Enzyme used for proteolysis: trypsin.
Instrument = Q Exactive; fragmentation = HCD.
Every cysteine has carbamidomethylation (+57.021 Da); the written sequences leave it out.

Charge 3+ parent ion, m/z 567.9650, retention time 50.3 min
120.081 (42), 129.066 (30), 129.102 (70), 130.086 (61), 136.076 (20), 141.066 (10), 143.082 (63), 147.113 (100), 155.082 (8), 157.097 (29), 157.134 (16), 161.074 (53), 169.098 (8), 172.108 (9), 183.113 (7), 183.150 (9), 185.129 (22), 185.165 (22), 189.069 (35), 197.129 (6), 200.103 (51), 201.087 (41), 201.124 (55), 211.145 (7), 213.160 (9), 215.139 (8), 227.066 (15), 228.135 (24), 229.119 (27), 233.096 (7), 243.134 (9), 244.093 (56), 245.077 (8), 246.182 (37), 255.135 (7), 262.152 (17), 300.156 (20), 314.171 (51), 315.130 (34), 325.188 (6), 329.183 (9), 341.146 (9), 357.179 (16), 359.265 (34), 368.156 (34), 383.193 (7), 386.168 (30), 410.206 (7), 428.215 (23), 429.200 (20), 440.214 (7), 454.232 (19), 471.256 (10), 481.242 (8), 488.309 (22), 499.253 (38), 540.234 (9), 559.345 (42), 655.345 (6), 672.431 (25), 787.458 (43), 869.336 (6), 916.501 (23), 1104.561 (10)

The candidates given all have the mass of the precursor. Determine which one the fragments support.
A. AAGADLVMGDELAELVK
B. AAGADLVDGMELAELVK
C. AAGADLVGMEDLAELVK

C
Count of matched b and y ions: 12 for A, 11 for B and 14 for C.

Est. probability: 99%
Annotation: 129.066: AG internal; 129.102: y1-H2O; 130.086: y1-NH3; 143.082: b2; 147.113: y1; 157.097: VG internal; 157.134: LA-CO internal; 161.074: GM-CO internal; 172.108: a3; 185.129: LA internal; 185.165: LV-CO internal; 189.069: GM internal; 200.103: b3; 201.087: AE internal; 201.124: DL-CO internal; 213.160: LV internal; 215.139: EL-CO internal; 227.066: ED-H2O internal; 229.119: DL internal; 243.134: EL internal; 244.093: GAD internal; 245.077: ED internal; 246.182: y2; 300.156: ADL internal; 314.171: LAE internal; 315.130: AGAD internal; 357.179: GADL internal; 359.265: y3; 368.156: b5-H2O; 386.168: b5; 429.200: EDLA internal; 471.256: a6; 481.242: b6-H2O; 488.309: y4; 499.253: b6; 559.345: y5; 655.345: b8; 672.431: y6; 787.458: y7; 916.501: y8; 1104.561: y10